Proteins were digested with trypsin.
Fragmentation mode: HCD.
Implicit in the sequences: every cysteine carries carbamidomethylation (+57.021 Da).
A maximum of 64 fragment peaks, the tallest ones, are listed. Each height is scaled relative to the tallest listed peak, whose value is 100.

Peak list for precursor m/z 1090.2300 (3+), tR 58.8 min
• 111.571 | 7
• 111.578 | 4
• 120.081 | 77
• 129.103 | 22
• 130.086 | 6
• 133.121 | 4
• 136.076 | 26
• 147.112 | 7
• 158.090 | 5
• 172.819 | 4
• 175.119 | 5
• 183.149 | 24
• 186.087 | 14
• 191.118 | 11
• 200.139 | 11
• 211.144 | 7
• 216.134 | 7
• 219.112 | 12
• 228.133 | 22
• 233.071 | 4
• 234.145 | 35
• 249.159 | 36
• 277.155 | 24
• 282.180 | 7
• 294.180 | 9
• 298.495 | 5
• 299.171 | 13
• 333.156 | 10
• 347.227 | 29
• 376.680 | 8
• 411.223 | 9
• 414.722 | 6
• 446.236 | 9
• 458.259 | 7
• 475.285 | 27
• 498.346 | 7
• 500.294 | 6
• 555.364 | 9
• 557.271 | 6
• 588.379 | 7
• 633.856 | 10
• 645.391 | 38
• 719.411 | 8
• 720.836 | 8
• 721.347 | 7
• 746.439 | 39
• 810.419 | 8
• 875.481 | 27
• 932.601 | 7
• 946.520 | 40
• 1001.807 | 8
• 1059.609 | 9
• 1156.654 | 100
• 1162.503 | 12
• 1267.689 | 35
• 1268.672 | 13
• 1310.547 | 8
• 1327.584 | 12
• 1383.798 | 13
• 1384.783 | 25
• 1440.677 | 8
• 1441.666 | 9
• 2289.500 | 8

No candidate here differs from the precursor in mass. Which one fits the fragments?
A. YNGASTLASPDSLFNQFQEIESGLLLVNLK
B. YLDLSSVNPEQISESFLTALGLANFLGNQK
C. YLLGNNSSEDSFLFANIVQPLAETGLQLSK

YLLGNNSSEDSFLFANIVQPLAETGLQLSK (C). b and y ions that find a matching peak: 1 for A, 3 for B and 15 for C.

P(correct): 99%
Assigned peaks: 120.081 imm. F, 129.103 y1-18, 130.086 y1-17, 136.076 imm. Y, 147.112 y1, 183.149 internal PL-28, 186.087 internal AN, 191.118 internal FA-28, 200.139 internal NI-28, 211.144 internal PL, 216.134 y2-18, 219.112 internal FA, 228.133 internal NI, 234.145 y2, 249.159 a2, 277.155 b2, 282.180 internal PLA, 299.171 internal ANI, 333.156 internal FAN, 347.227 y3, 411.223 internal PLAE, 446.236 internal LFAN, 458.259 y4-17, 475.285 y4, 588.379 y5, 633.856 y12-18^2+, 645.391 y6, 746.439 y7, 875.481 y8, 946.520 y9, 1059.609 y10, 1156.654 y11, 1162.503 b11-18, 1267.689 y12-17, 1310.547 b12-17, 1327.584 b12, 1383.798 y13, 1440.677 b13